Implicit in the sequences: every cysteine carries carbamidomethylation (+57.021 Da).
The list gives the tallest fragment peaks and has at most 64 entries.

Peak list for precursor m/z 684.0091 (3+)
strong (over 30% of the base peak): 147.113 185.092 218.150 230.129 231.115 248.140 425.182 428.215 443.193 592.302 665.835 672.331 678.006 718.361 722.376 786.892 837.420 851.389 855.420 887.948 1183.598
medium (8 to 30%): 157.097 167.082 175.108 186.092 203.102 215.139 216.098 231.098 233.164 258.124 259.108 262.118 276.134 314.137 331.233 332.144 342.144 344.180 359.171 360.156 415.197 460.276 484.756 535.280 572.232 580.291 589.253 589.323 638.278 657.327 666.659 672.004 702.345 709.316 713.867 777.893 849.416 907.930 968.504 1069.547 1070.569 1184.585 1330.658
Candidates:
#1 QFTTELFNTLHEEELAK - 99%
PTMs: none; Precursor mass error: -0.0 ppm; Explained intensity: 74%; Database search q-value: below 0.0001; Protein match: Malate synthase (NEMVEDRAFT_v1g160432, A7RM90); Organism: Nematostella vectensis; Observed mass: 2049.005 Da
Interpreted peaks:
y1 147.113
y2 218.150
y3 331.233
y4 460.276
y5 589.323
y6 718.361
y7 855.420
y7^2 428.215
y8 968.504
y8^2 484.756
y9 1069.547
y9^2 535.280
y10 1183.598
y10^2 592.302
y11 1330.658
y11^2 665.835
y12^2 722.376
y13^2 786.892
y14^2 837.420
y15^2 887.948
b2 276.134
y11-NH3^2 657.327
y12-NH3^2 713.867
y13-H2O^2 777.893
b2-H2O 258.124
b2-NH3 259.108
b3-H2O 359.171
b3-NH3 360.156
b6-H2O 702.345
b7-H2O 849.416
b14-H2O^2 851.389
b15-H2O^2 907.930
a2 248.140
p-H2O^3 678.006
int(TT-CO) 175.108
int(TT-H2O) 185.092
int(TT) 203.102
int(TL) 215.139
int(NT) 216.098
int(TE) 231.098
int(FN) 262.118
int(TTE-H2O) 314.137
int(TTE) 332.144
int(TEL) 344.180

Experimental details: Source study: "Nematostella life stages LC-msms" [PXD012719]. The sample was taken from Nematostella vectensis. Digestion enzyme: trypsin. Measured on Q Exactive (HCD).